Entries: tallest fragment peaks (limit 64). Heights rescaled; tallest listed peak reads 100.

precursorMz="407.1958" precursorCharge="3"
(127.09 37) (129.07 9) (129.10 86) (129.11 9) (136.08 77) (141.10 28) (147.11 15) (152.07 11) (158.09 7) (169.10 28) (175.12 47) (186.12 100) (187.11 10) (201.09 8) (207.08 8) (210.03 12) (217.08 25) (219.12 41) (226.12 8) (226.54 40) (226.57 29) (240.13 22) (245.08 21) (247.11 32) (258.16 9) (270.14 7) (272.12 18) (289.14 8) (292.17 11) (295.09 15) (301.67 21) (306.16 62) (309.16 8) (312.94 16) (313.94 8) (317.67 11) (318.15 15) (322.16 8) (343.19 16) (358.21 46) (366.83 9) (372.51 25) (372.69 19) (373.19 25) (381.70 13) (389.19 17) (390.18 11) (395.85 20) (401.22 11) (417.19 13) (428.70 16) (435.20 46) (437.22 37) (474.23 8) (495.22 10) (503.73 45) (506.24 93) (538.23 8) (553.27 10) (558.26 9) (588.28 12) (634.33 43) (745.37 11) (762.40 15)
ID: NVDEQKAEMR
Probability: 0.99
Competing matches: -
Formula: C48H82N16O19S | Calculated monoisotopic mass: 1218.5663 Da | Error: -0.6 ppm | Matched intensity: 45% | Backbone bonds with an ion: 8 of 9 | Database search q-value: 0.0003 | Protein match: Diguanylate cyclase (CBS1_03215, A0ABX5QQU9) | Taxon: Fervidobacterium changbaicum | Specificity: one end was not made by the enzyme | Residues whose order the peaks leave open: D3-E4
What each peak is: 129.11 imm(R), 158.09 y1-NH3, 175.12 y1, 186.12 a2, 201.09 int(AE), 217.08 int(DE-CO), 245.08 int(DE), 289.14 y2-NH3, 306.16 y2, 309.16 y5-NH3++, 317.67 y5++, 372.69 y6-H2O++, 373.19 y6-NH3++, 381.70 y6++, 417.19 y3-H2O, 435.20 y3, 437.22 y7-H2O++, 495.22 y8-NH3++, 503.73 y8++, 506.24 y4, 553.27 y9++, 634.33 y5, 745.37 y6-NH3, 762.40 y6

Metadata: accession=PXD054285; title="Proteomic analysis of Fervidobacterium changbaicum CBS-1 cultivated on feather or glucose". Sample source (organism): Fervidobacterium changbaicum. Experimental condition: strain: CBS-1; genome: CP026721. The enzyme used for digestion was trypsin. The measurements were made on Orbitrap Exploris 480.